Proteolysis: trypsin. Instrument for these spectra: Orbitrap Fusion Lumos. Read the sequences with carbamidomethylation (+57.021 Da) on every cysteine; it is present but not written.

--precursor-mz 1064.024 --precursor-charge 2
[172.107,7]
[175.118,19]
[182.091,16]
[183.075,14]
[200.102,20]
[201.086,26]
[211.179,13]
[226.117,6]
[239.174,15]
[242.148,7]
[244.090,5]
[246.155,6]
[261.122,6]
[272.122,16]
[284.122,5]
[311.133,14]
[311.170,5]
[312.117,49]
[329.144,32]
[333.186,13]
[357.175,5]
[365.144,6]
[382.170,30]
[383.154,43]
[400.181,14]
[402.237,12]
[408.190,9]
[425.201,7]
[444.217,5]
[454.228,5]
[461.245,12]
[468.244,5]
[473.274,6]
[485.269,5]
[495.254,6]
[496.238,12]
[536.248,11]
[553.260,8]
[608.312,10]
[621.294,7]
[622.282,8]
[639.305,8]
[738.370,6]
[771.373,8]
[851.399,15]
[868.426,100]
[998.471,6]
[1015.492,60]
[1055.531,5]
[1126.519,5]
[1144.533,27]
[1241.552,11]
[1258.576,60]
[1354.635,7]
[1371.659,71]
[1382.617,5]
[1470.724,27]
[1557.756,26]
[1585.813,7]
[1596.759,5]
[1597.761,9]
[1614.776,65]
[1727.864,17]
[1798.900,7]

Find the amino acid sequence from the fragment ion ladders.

Charge 2+ and m/z 1064.024 put the neutral mass of the precursor at 2126.033 Da.

y ladder, read from the C-terminal end, beginning with water plus a proton (19.018):
y1 175.118: +156.100 = R
y2 246.155: +71.037 = A
y3 333.186: +87.031 = S
y4 461.245: +128.059 = Q
y5 608.312: +147.067 = F
y6 771.373: +163.061 = Y
y7 868.426: +97.053 = P
y8 1015.492: +147.066 = F
y9 1144.533: +129.041 = E
y10 1258.576: +114.043 = N
y11 1371.659: +113.083 = L/I
y12 1470.724: +99.065 = V
y13 1557.756: +87.032 = S
y14 1614.776: +57.020 = G
y15 1727.864: +113.088 = L/I
y16 1798.900: +71.036 = A
Subtract the last y ion from the whole peptide (MH+): 328.14 = residues left unassigned

The b ladder begins at 1.007 (a proton) and is read from the N-terminus:
b2 200.102: +199.095 = a gap that fits A + Q (order open)
b3 329.144: +129.042 = E
b4 400.181: +71.037 = A

These steps get as far as (199.095 Da)EALGSVLNEFPYFQSAR, leaving the gaps open. L stands for leucine or isoleucine, which have the same mass.

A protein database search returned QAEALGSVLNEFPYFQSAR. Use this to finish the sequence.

QA accounts for the 199.095 gap (calc. 199.096).
Peptide mass: 2126.043 Da (calculated).

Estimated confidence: high, 99%
Annotation:
- 868.43: y7
- 1371.66: y11
- 1614.78: y14
- 1015.49: y8
- 1258.58: y10
- 312.12: b3-NH3
- 383.15: b4-NH3
- 329.14: b3
- 382.17: b4-H2O
- 1470.72: y12
- 1144.53: y9
- 201.09: internal AE
- 1557.76: y13
- 200.10: b2
- 175.12: y1
- 1727.86: y15
- 272.12: internal AEA
- 182.09: b2-H2O
- 851.40: y7-NH3
- 400.18: b4
- 311.13: b3-H2O
- 183.08: b2-NH3
- 333.19: y3
- 496.24: b5-NH3
- 461.25: y4
- 536.25: internal PYFQ
- 1241.55: y10-NH3
- 608.31: y5
- 408.19: internal FPY
- 1597.76: y14-NH3
- 553.26: b6-NH3
- 639.31: b7-H2O
- 771.37: y6
- 1354.64: y11-NH3
- 1798.90: y16
- 172.11: a2
- 242.15: internal ALG
- 261.12: internal PY
- 998.47: y8-NH3
- 495.25: b5-H2O
- 246.16: y2
- 738.37: b8-H2O
- 1126.52: y9-H2O
- 244.09: internal NE
- 1596.76: y14-H2O
- 444.22: y4-NH3
- 357.18: internal LNE